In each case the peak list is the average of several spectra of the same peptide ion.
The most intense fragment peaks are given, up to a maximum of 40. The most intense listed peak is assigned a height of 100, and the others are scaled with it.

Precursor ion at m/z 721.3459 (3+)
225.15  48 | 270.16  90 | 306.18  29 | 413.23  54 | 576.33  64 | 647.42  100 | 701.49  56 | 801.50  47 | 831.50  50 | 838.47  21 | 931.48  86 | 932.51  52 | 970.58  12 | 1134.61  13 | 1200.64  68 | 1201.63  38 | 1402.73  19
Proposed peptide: LMFHTAVMPDGMALAYAVSH [90%]
Mods: none; Calculated mass: 2161.0159 Da; Explained intensity: 76%; Cleavages seen: 9 of 19; Order taken from the database: L1-A6, V7-M8, D10-G11, A17-H20
Peak labels:
225.15  48 y2-H2O | 270.16  90 unassigned | 306.18  29 unassigned | 413.23  54 y4 | 576.33  64 y5 | 647.42  100 y6 | 701.49  56 b6 | 801.50  47 unassigned | 831.50  50 y8 | 838.47  21 unassigned | 931.48  86 b8 | 932.51  52 b8 isotope | 970.58  12 unassigned | 1134.61  13 y11 | 1200.64  68 b11 | 1201.63  38 b11 isotope | 1402.73  19 b13

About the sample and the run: The sample material stems from Zea mays. For these spectra the fragmentation method was HCD. Fragment m/z values are accurate only to about 0.5.